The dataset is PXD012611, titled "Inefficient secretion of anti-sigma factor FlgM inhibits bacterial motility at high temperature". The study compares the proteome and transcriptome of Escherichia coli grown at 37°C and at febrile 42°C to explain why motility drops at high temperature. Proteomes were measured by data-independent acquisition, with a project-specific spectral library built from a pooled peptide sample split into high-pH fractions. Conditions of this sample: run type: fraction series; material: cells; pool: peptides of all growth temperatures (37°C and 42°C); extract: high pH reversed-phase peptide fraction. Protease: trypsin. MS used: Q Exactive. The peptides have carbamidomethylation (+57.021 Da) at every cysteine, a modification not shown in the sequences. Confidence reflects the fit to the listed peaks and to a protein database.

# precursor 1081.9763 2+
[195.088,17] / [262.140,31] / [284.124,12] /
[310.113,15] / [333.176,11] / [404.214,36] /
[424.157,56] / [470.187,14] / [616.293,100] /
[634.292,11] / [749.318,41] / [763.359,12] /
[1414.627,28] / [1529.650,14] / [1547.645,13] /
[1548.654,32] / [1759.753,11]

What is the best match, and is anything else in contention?
HGDNPLN(+0.98)GYSICAFPDAADK - 99%

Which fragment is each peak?
- y2, 262.140
- y3, 333.176
- y4, 404.214
- y6, 616.293
- y7, 763.359
- y13, 1414.627
- y14, 1529.650
- b2, 195.088
- b3, 310.113
- b4, 424.157
- b6, 634.292
- b7, 749.318
- b14, 1547.645
- b16, 1759.753
- int. PDA, 284.124
- int. PDAAD, 470.187

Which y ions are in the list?
y2, y3, y4, y6, y7, y13 and y14.

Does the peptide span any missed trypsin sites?
There are none.

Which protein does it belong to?
Protein/nucleic acid deglycase HchA (hchA, Q8XB78), residues 196 to 215.